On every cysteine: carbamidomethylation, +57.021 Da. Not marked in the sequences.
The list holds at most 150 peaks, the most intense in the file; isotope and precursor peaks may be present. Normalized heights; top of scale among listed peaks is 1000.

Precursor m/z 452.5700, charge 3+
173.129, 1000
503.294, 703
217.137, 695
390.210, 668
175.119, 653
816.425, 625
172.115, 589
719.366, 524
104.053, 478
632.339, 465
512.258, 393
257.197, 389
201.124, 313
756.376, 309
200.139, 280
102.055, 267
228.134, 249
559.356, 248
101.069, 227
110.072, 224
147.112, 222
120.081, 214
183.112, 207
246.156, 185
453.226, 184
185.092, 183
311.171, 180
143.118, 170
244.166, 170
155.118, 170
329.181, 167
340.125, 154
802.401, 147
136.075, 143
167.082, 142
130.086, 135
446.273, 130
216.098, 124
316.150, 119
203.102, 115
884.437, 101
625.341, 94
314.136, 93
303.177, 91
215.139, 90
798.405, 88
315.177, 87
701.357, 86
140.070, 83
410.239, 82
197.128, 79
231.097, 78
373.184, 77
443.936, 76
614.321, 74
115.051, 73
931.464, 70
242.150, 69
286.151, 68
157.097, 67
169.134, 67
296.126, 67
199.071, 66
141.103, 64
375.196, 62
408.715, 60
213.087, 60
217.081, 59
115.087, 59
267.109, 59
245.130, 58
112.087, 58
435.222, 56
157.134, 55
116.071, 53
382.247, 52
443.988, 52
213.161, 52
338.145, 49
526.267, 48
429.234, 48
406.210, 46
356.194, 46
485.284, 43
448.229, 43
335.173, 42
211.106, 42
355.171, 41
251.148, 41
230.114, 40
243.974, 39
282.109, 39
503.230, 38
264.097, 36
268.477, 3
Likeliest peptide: MINLQMIHEAR (near certain)
Modified residues: none | Theoretical neutral mass: 1354.6850 Da | Share of listed intensity explained: 24% | Backbone bonds with an ion: 8 of 10 | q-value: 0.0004 | Protein match: Threonine ammonia-lyase (ilvA, A0A0B7GW96) | Protein positions: 1-11 | Measured neutral mass: 1354.688 Da | Order taken from the database: M1-I2, N3-L4
Labelled peaks:
175.12: y1
246.16: y2
375.20: y3
512.26: y4
625.34: y5
756.38: y6
884.44: y7
245.13: b2
217.14: a2
338.15: int. HEA
356.19: int. NLQ
101.07: Q immonium
102.06: E immonium
104.05: M immonium
110.07: H immonium
112.09: R-NH3 immonium
Probably mixed in: GGITVDPSELSQR [z=3] - b2 115.05, b3 228.13, y2 303.18, b4 329.18, y3 390.21, y4 503.29, y5 632.34, y6 719.37

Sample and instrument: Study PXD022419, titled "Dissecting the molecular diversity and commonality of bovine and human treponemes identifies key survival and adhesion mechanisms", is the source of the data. Conditions of this sample: material: cell pellet. The peptides result from digestion with trypsin. The data come from Q Exactive.